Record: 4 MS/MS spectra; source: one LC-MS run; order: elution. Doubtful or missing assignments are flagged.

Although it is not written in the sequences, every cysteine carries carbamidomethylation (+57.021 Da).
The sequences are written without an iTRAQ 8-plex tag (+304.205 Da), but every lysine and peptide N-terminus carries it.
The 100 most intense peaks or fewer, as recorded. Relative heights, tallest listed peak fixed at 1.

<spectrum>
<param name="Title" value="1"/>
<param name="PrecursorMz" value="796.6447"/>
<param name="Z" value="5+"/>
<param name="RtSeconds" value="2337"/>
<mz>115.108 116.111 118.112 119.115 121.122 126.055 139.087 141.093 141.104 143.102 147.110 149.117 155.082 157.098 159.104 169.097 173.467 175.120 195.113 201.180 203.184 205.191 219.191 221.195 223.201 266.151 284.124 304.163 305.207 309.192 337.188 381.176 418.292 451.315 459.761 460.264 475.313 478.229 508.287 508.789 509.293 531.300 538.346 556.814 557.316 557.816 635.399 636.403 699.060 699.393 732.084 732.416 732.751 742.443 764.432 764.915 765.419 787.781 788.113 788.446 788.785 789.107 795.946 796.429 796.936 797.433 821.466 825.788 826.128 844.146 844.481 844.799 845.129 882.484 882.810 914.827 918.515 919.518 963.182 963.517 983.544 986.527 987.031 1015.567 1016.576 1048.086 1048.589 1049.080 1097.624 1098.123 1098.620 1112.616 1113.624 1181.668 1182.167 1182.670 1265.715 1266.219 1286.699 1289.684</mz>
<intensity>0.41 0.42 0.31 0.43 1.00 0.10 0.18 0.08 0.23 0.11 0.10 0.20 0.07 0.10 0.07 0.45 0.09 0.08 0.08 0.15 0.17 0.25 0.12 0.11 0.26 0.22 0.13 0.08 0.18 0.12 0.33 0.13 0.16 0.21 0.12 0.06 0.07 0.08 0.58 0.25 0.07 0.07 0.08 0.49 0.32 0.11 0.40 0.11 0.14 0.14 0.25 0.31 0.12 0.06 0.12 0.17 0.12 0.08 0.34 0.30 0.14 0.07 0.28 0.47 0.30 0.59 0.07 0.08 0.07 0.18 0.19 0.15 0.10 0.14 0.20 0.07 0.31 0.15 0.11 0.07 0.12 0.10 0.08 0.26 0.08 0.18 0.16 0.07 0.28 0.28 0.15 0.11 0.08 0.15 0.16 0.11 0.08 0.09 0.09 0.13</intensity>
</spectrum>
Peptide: PEPTKKEENEVPAPAPAPAPPPGEPSK selected as M+1 (prob. 99%)
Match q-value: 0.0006; Measured neutral mass: 3978.187 Da (M+1 peak)
Peaks accounted for: reporter ion = 115.108; reporter ion = 116.111; reporter ion = 118.112; reporter ion = 119.115; reporter ion = 121.122; int PAP = 266.151; int PGE = 284.124; int PAPA = 337.188; int PPGE = 381.176; y1 = 451.315; y6²⁺ = 459.761; y6²⁺+i = 460.264; int PPPGE = 478.229; y7²⁺ = 508.287; y7²⁺+i = 508.789; y7²⁺+2i = 509.293; b2 = 531.300; y2 = 538.346; y8²⁺ = 556.814; y8²⁺+i = 557.316; y8²⁺+2i = 557.816; y3 = 635.399; y3+i = 636.403; b10³⁺ = 699.060; b10³⁺+i = 699.393; b11³⁺ = 732.084; b11³⁺+i = 732.416; b11³⁺+2i = 732.751; y4 = 764.432; b13³⁺ = 788.113; b13³⁺+i = 788.446; b13³⁺+2i = 788.785; y5 = 821.466; b15³⁺ = 844.146; b15³⁺+i = 844.481; y6 = 918.515; y6+i = 919.518; y7 = 1015.567; y7+i = 1016.576; b10²⁺ = 1048.086; b10²⁺+i = 1048.589; b11²⁺ = 1097.624; b11²⁺+i = 1098.123; b11²⁺+2i = 1098.620; y8 = 1112.616; y8+i = 1113.624; b13²⁺ = 1181.668; b13²⁺+i = 1182.167; b13²⁺+2i = 1182.670; b15²⁺ = 1265.715; b15²⁺+i = 1266.219

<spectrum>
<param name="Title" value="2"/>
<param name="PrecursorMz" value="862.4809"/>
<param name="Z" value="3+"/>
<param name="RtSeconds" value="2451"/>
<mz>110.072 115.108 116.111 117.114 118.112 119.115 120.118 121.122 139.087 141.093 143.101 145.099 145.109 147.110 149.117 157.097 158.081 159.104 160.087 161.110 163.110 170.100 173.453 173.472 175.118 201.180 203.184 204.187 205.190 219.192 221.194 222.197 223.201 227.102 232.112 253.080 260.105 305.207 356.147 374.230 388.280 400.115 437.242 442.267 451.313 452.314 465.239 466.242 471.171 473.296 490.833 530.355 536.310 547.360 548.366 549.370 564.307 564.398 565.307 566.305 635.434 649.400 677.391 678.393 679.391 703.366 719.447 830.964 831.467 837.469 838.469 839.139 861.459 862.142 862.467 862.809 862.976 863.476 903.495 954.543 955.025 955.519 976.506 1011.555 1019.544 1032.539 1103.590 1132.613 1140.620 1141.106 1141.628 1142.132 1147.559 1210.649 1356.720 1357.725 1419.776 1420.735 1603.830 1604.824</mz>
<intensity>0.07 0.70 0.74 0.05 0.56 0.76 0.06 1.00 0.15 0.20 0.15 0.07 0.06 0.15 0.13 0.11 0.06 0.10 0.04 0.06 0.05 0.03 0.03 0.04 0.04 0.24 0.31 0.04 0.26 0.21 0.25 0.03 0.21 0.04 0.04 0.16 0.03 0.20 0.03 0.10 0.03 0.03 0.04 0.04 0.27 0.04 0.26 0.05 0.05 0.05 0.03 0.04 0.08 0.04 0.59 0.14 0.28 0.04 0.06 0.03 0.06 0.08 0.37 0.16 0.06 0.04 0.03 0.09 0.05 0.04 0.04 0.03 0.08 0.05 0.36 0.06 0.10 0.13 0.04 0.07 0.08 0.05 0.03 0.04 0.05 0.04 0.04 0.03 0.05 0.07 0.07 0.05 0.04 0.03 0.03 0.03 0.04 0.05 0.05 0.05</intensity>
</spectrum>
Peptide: CVLPEEDSGELAKPK selected as M+1 (prob. 99%)
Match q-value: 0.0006; From protein: Serine-threonine kinase receptor-associated protein (STRAP, A0A8D2C8Q0); Measured neutral mass: 2584.421 Da (M+1 peak)
Peaks accounted for: reporter ion = 115.108; reporter ion = 116.111; reporter ion = 117.114; reporter ion = 118.112; reporter ion = 119.115; reporter ion = 120.118; reporter ion = 121.122; int PEE = 356.147; a1 = 437.242; y1 = 451.313; y1+i = 452.314; b1 = 465.239; b1+i = 466.242; int PEED = 471.171; y3²⁺ = 490.833; y2-H2O = 530.355; a2 = 536.310; y2 = 548.366; y2+i = 549.370; b2 = 564.307; b2+i = 565.307; b2+2i = 566.305; a3 = 649.400; b3 = 677.391; b3+i = 678.393; b3+2i = 679.391; y8²⁺ = 719.447; p³⁺ = 862.142; b5 = 903.495; y12²⁺ = 954.543; b6 = 1032.539; b7 = 1147.559

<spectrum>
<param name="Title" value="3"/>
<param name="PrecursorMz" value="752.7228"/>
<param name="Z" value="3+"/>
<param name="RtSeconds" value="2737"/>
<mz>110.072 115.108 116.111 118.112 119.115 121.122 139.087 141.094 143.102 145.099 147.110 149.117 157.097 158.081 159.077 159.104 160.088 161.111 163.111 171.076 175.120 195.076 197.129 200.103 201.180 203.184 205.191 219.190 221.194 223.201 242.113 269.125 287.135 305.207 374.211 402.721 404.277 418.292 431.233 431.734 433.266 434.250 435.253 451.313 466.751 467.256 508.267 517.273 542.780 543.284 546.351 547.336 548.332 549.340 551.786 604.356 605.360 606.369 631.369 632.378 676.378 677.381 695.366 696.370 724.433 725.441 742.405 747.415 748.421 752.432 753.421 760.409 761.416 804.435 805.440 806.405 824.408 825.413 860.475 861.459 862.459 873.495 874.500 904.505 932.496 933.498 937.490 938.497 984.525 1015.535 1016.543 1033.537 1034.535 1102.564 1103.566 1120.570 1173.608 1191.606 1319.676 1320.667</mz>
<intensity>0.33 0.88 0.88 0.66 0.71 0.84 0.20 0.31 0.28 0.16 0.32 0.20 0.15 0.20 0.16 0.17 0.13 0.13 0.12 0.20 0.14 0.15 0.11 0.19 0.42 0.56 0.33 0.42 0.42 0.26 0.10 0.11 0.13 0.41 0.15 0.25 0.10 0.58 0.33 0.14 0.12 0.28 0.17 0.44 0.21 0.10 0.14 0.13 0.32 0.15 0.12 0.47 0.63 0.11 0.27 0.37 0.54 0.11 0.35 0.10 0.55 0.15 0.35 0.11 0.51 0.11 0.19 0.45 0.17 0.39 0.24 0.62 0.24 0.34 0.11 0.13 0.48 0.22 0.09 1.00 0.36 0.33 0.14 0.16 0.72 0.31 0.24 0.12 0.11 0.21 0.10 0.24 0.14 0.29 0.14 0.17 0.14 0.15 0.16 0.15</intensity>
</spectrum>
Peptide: LEEAGGATSAQIEM[Oxidation]N[Ammonia-loss]K (prob. 75%) / another sequence or form (prob. 25%)
Measured neutral mass: 2255.147 Da
Peaks accounted for: reporter ion = 115.108; reporter ion = 116.111; reporter ion = 118.112; reporter ion = 119.115; reporter ion = 121.122; int SAQ-H2O = 269.125; int SAQ = 287.135; b1 = 418.292; y1 = 451.313; b2 = 547.336; y2 = 548.332; y2+i = 549.340; y3-CH4SO = 631.369; y3-CH4SO+i = 632.378; b3 = 676.378; b3+i = 677.381; y3 = 695.366; y3+i = 696.370; b4 = 747.415; b4+i = 748.421; y4-CH4SO = 760.409; y4-CH4SO+i = 761.416; b5 = 804.435; b5+i = 805.440; y4-H2O = 806.405; y4 = 824.408; y4+i = 825.413; b6 = 861.459; b6+i = 862.459; y5-CH4SO = 873.495; y5-CH4SO+i = 874.500; b7 = 932.496; b7+i = 933.498; y5 = 937.490; y5+i = 938.497; b8-H2O = 1015.535; b8-H2O+i = 1016.543; b8 = 1033.537; b8+i = 1034.535; b9-H2O = 1102.564; b9-H2O+i = 1103.566; b9 = 1120.570; b10-H2O = 1173.608; b10 = 1191.606; b11 = 1319.676; b11+i = 1320.667

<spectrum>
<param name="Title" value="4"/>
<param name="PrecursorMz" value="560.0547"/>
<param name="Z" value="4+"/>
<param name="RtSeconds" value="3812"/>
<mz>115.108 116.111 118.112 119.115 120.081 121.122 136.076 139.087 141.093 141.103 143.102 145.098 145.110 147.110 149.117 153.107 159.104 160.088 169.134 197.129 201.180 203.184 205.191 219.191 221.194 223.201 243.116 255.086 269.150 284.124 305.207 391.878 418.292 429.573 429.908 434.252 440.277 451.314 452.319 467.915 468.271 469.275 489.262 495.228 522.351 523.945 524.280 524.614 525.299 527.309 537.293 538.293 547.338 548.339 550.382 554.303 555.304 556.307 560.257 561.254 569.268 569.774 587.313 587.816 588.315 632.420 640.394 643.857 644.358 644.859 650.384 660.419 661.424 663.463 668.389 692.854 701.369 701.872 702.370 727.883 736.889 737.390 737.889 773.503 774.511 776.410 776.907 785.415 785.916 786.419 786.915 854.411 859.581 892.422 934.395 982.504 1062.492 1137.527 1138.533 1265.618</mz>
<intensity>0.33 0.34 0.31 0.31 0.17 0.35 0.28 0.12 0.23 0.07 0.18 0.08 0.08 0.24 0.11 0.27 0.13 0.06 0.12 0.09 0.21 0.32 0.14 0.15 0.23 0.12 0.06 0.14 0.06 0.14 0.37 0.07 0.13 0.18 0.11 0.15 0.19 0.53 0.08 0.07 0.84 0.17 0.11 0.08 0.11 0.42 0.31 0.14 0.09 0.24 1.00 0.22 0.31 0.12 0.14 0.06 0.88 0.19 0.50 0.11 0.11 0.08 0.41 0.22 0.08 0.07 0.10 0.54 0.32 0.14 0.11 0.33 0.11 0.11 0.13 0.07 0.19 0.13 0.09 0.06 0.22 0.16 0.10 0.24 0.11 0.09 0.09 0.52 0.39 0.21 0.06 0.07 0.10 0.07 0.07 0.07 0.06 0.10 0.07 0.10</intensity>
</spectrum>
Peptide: no peptide assigned
Measured neutral mass: 2236.190 Da

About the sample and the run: This sample is of Sus scrofa domesticus origin. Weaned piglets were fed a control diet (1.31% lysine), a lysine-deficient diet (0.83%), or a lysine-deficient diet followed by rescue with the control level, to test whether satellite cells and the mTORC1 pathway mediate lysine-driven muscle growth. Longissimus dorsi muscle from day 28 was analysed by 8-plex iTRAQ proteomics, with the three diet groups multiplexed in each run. Recorded for this sample: run type: fraction series; strain: Duroc x Landrace x Large White crossbred; material: longissimus dorsi skeletal muscle; multiplexed diets: control (1.31% lysine), lysine deficiency (0.83% lysine), lysine rescue, pooled reference; fraction: 8. Enzyme: trypsin. The instrument in this experiment was Orbitrap Fusion; ions were fragmented by HCD.